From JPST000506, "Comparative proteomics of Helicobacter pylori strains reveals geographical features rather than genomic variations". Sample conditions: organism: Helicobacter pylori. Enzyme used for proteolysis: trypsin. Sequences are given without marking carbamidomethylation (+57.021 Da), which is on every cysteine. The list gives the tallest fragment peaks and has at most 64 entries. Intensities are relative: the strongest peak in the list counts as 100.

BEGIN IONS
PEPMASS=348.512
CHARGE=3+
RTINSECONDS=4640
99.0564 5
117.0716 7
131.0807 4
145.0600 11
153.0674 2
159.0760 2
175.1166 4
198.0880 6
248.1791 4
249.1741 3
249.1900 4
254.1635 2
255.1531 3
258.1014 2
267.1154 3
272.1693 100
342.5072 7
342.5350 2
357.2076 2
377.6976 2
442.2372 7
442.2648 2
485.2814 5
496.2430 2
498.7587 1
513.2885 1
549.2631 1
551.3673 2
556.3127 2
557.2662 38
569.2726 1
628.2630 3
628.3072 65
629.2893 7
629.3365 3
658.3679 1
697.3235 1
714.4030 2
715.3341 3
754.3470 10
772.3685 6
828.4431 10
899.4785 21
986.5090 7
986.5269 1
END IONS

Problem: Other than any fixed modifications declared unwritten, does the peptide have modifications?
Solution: No modifications to list.

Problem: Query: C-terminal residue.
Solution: R, arginine.

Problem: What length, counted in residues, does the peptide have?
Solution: The peptide has 10 residues.

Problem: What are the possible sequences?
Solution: GSADAVRDPR
Assignment confidence: very high

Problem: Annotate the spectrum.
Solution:
| m/z | ion |
|---|---|
| 131.0807 | SA-CO internal |
| 145.0600 | b2 |
| 159.0760 | SA internal |
| 175.1166 | y1 |
| 198.0880 | b3-H2O |
| 254.1635 | y2-H2O |
| 272.1693 | y2 |
| 342.5072 | precursor-H2O+++ |
| 357.2076 | y6++ |
| 754.3470 | b8-H2O |
| 772.3685 | b8 |
| 828.4431 | y7 |
| 899.4785 | y8 |
| 986.5090 | y9 |

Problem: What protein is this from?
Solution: Catalase (katA, P77872, Helicobacter pylori), residues 102 to 111.

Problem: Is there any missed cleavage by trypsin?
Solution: The sequence shows 1: after R7.

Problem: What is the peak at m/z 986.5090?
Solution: The m/z 986.5090 peak is y9, meaning the last 9 residues (SADAVRDPR), charge 1+.